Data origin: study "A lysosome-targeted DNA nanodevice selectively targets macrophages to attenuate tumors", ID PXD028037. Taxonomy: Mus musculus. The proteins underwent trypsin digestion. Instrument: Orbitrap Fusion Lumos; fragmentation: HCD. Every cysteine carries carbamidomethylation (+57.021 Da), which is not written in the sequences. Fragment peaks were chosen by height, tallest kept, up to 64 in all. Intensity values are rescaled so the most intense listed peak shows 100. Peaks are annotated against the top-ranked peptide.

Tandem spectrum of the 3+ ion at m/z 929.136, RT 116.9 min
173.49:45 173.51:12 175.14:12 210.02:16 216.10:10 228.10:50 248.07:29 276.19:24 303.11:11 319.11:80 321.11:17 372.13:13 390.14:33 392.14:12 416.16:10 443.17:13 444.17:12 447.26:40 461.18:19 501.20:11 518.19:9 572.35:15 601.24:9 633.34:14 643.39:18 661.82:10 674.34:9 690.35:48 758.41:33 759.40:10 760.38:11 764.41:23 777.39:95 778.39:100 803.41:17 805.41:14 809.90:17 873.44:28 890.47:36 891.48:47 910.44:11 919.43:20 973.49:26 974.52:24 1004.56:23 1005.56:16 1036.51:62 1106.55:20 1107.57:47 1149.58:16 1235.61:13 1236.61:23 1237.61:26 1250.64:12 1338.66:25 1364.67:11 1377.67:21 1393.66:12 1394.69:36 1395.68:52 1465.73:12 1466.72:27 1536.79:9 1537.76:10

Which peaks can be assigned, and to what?
y5 (572.35), y6 (643.39), b12^2 (661.82), y12-NH3^2 (674.34), y7 (758.41), b7 (764.41), b15-H2O^2 (809.90), y8 (873.44), b9 (974.52), y9 (1036.51), y10 (1149.58), b11 (1235.61), y11 (1250.64), y12 (1364.67)

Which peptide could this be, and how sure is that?
VTGLHQQPLCTSVNTIYDN[+0.9840]AVQGLR
Posterior probability: 0.99